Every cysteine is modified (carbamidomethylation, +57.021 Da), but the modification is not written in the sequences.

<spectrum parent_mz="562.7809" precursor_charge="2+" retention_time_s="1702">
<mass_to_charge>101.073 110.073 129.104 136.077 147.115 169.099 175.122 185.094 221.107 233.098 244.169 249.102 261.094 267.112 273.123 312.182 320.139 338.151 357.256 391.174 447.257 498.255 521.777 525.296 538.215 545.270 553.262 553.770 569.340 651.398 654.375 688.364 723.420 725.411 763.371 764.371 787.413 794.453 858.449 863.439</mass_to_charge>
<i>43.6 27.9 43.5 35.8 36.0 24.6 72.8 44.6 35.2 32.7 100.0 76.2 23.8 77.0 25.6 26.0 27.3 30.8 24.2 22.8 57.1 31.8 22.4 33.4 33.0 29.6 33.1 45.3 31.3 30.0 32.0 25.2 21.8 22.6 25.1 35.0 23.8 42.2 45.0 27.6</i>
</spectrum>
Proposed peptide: EHAAM(ox)PDLPK (0.99)
Modified residues: oxidation on M5 | Molecular formula: C48H77N13O16S | Error: +12.5 ppm | Neutral mass: 1123.547 Da | Order not fixed by the main ion series: A4-M5, P6-D7
Explained peaks: 110.073 is imm H, 129.104 is y1-H2O, 147.115 is y1, 244.169 is y2, 249.102 is b2-H2O, 267.112 is b2, 320.139 is b3-H2O, 338.151 is b3, 357.256 is y3, 391.174 is b4-H2O, 498.255 is y9 2+, 538.215 is b5-H2O, 553.770 is precursor-H2O 2+, 569.340 is y5, 787.413 is y7, 794.453 is y8-CH4SO, 858.449 is y8

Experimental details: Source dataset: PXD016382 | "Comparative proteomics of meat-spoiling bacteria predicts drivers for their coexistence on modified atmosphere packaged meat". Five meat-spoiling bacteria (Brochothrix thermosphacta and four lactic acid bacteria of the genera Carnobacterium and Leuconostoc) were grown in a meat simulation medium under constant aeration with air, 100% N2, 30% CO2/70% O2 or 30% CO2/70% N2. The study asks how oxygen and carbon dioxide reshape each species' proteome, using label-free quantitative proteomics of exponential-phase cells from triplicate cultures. Digestion enzyme: trypsin. Measured on Q Exactive HF-X (HCD).